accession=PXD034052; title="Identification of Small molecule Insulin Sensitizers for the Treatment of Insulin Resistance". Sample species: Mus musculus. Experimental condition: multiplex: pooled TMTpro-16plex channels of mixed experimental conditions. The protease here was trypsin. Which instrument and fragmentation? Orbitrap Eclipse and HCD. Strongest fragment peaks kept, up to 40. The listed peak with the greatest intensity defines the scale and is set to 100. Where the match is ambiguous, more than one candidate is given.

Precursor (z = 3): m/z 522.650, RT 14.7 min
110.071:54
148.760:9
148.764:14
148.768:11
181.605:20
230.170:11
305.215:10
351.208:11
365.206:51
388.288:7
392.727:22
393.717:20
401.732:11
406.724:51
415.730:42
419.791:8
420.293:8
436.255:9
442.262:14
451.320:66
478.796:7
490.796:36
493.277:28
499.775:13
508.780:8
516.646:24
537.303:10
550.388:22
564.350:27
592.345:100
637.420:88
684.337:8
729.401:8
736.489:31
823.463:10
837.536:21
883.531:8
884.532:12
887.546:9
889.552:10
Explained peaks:
imm. H	110.071
intact tag	305.215
b4^2	365.206
b5-18^2	406.724
b5^2	415.730
b1	436.255
y1	451.320
y6-18^2	478.796
b2	493.277
b7-18^2	499.775
b7^2	508.780
precursor-18^3	516.646
y2	550.388
a3	564.350
b3	592.345
y3	637.420
b4	729.401
y4	736.489
y5	837.536
Peptide matches:
#1 (+304.21)-MGVHTVSVK(+304.21): near certain, 99%
Modifications: a TMTpro tag on the N-terminus and a TMTpro tag on K9 | Chemical formula: C57[13C]14H122N14[15N]4O18S | Monoisotopic mass: 1564.9256 Da | Source protein: Filamin-B (Flnb, Q80X90) | Neutral mass: 1564.928 Da | Termini: one end was not made by the enzyme | Stretches of unproven order: none